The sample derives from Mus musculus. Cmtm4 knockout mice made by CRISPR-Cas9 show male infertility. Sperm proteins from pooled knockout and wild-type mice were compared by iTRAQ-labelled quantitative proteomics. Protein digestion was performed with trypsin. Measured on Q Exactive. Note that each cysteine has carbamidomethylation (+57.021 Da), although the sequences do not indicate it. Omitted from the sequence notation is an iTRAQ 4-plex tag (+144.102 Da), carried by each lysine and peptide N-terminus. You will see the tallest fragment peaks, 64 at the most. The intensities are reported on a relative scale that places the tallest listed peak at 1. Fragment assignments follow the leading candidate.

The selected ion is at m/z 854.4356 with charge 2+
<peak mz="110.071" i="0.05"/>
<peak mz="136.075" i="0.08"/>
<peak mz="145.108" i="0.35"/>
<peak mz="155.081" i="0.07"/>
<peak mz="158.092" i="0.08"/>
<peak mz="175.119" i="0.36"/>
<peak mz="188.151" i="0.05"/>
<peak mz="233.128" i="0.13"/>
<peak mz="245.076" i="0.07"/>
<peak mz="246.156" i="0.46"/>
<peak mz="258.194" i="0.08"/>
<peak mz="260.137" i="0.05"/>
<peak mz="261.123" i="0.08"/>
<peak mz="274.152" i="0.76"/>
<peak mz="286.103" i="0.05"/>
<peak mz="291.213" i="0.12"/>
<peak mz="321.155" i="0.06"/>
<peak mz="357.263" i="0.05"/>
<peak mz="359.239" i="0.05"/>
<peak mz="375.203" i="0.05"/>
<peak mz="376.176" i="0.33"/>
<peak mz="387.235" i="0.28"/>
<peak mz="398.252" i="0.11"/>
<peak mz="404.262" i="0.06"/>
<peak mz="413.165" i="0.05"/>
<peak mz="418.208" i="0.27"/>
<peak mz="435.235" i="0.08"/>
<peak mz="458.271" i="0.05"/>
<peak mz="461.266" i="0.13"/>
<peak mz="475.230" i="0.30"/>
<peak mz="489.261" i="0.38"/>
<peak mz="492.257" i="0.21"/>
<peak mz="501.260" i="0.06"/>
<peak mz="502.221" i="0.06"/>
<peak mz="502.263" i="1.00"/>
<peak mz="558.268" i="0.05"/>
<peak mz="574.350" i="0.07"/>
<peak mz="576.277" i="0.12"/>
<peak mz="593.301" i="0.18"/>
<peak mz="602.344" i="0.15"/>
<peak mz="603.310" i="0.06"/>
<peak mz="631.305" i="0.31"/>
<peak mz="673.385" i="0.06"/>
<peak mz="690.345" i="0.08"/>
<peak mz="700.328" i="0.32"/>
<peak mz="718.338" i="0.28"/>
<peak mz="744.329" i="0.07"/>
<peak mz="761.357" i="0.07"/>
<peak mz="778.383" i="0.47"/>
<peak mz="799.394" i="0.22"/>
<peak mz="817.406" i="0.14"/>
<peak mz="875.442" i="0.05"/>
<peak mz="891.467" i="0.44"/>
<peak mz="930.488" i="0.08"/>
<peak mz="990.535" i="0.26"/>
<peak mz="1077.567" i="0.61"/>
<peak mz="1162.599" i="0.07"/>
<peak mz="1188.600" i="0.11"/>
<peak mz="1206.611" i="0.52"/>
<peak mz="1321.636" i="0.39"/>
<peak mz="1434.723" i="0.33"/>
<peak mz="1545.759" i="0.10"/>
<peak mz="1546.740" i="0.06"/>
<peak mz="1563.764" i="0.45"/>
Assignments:
ion	m/z
b3	502.263
b1	274.152
y10	1077.567
y11	1206.611
y7	778.383
a1	246.156
y8	891.467
y12	1321.636
y1	175.119
cleaved tag	145.108
y13	1434.723
b5-H2O	700.328
b4	631.305
y4-NH3	475.230
b5	718.338
b2	387.235
y3-NH3	418.208
y9	990.535
b6-H2O	799.394
y4	492.257
y5	593.301
b6	817.406
int(PY-CO)	233.128
y5-NH3	576.277
y11-H2O	1188.600
immonium Y	136.075
int(PY)	261.123
y1-NH3	158.092
y3	435.235
b7	930.488
a5	690.345
y7-NH3	761.357
int(GP)	155.081
int(DE)	245.076
a4	603.310
y2-NH3	321.155
a2	359.239
Match: ELDESVLGQTGPYR 0.99
Modifications: only the fixed ones
Molecular formula: C71[13C]3H118N19[15N]O26
Monoisotopic mass: 1706.8597 Da
Mass error: -1.8 ppm
Matched intensity: 77%
Taxon: Mus musculus
Stretches of unproven order: G8-Q9, P12-Y13